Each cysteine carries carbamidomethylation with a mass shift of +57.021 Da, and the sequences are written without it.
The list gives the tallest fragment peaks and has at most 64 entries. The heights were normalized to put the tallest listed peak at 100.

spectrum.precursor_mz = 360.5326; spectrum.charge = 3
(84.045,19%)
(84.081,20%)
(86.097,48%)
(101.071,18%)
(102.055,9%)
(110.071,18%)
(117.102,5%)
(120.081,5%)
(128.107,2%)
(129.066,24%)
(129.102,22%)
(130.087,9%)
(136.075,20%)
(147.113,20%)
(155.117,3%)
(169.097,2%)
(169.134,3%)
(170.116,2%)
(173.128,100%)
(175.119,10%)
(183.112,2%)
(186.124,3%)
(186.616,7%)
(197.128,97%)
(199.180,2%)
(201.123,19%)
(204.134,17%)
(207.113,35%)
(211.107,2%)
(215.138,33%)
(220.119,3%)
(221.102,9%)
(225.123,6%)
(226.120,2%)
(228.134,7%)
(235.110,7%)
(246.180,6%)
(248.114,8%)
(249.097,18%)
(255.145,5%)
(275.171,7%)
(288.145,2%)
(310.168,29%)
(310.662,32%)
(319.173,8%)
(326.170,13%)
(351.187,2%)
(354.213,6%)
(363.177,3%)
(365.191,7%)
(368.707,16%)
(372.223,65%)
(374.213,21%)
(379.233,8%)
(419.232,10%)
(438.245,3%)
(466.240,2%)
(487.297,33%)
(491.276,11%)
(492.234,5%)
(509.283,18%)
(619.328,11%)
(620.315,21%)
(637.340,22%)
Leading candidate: EITVQHPAGK
Confidence in the match: 0.99
Elemental formula: C47H78N14O15; Explained intensity: 49%; Bonds covered: 8 of 9; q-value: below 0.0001; Protein: T-complex protein 1 subunit gamma (A0A7M6UMW5); Protein positions: 71-80; Neutral mass: 1078.576 Da
Peak identities:
| m/z | ion |
|---|---|
| 372.22 | y4 |
| 86.10 | immonium L/I |
| 215.14 | a2 |
| 310.66 | y6-NH3²⁺ |
| 129.10 | y1-H2O |
| 637.34 | y6 |
| 620.32 | y6-NH3 |
| 84.08 | immonium K-NH3 |
| 147.11 | y1 |
| 84.05 | immonium E-H2O |
| 110.07 | immonium H |
| 509.28 | y5 |
| 101.07 | immonium Q |
| 204.13 | y2 |
| 368.71 | y7²⁺ |
| 326.17 | b3-H2O |
| 419.23 | y8²⁺ |
| 130.09 | y1-NH3 |
| 102.06 | a1 |
| 319.17 | y6²⁺ |
| 365.19 | internal VQH |
| 275.17 | y3 |
| 186.62 | y4²⁺ |
| 354.21 | y4-H2O |
| 225.12 | b2-H2O |
| 255.15 | y5²⁺ |
| 186.12 | y2-H2O |
| 363.18 | internal QHP |
| 226.12 | internal PAG |
| 466.24 | internal TVQH |

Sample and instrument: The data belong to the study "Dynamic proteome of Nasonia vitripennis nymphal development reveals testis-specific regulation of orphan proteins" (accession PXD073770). Taxonomy: Nasonia vitripennis. The proteins underwent trypsin digestion. Instrument used: Q Exactive HF.